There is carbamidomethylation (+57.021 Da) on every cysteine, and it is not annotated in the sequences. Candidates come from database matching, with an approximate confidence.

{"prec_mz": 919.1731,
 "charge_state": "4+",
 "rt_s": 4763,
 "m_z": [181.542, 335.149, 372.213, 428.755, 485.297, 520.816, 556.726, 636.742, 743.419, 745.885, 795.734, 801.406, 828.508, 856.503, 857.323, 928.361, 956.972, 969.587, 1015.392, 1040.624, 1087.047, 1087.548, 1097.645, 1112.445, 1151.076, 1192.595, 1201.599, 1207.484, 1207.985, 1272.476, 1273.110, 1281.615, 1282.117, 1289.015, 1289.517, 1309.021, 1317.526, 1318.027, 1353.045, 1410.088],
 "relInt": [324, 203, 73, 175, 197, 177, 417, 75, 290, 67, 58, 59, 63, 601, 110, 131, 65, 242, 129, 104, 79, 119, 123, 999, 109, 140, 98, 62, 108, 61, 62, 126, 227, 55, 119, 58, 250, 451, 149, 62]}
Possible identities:
1) RPYGVGLLIAGYDDMGPHIFQTCPSAN(-nh3)YFDCR	likely
Matched peaks: 335.149 (y2); 372.213 (b7^2+); 428.755 (b8^2+); 485.297 (b9^2+); 520.816 (b10^2+); 556.726 (y9^2+); 636.742 (y10^2+); 743.419 (b7); 745.885 (b14^2+); 801.406 (b22^3+); 828.508 (a8); 856.503 (b8); 857.323 (y6); 928.361 (y7); 956.972 (b18^2+); 969.587 (b9); 1015.392 (y8); 1040.624 (b10); 1087.047 (b20^2+); 1087.548 (b20^2+ iso1); 1097.645 (b11); 1112.445 (y9); 1151.076 (b21^2+); 1192.595 (b22-18^2+); 1201.599 (b22^2+); 1207.484 (y20^2+); 1207.985 (y20^2+ iso1); 1272.476 (y10); 1273.110 (b23-17^2+); 1281.615 (b23^2+); 1282.117 (b23^2+ iso1); 1289.015 (y21^2+); 1289.517 (y21^2+ iso1); 1309.021 (y22-17^2+); 1317.526 (y22^2+); 1318.027 (y22^2+ iso1); 1353.045 (y23^2+)

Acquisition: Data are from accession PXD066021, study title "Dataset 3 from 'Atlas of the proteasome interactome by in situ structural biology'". The sample was sourced from Homo sapiens. Conditions of this sample: strain: HCT116; material: cells; genotype: RPN11 biotin-TEV tagged knock-in; treatment: in situ SDA UV crosslinking. The protease used was trypsin. Instrument: Orbitrap Eclipse.